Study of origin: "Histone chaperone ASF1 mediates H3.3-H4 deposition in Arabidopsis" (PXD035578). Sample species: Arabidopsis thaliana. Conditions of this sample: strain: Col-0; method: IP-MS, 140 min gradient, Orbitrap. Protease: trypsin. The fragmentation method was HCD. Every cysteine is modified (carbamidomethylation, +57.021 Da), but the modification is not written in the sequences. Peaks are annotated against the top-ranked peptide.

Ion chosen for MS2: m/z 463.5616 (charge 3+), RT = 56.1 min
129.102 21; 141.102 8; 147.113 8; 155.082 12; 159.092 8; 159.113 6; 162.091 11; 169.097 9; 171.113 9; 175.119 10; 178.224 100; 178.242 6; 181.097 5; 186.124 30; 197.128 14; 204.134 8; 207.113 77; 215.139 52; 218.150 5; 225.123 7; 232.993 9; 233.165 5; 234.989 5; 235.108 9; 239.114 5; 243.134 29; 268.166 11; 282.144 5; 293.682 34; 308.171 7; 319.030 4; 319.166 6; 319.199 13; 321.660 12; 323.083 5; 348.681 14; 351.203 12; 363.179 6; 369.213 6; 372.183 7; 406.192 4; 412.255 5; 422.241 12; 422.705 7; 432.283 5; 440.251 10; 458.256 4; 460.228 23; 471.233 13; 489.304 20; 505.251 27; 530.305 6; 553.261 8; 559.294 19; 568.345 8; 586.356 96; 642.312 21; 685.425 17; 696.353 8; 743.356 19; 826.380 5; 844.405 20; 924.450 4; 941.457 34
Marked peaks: imm(W) 159.092; y1 175.119; a2 207.113; b2 235.108; y5^2+ 321.660; y6-H2O^2+ 363.179; y6^2+ 372.183; y7^2+ 422.705; y8^2+ 471.233; y4 505.251; y5 642.312; y6 743.356; y7 844.405; y8 941.457
Possible sequences:
1) SFNVPTTHWSGR | high, 99%
Monoisotopic mass: 1387.6633 Da; Mass error: -0.2 ppm; Backbone bonds with an ion: 7 of 11; Precursor neutral mass: 1387.663 Da; Order not shown by the fragments: S1-F2, N3-V4, W9-G11
Probable co-eluting peptide: ELVPGLTAK, charge 2, m/z 464.28; its peaks: y1 147.113; y2 218.150; b2 243.134; y3 319.199; y4 432.283; y5 489.304; y6 586.356; y7 685.425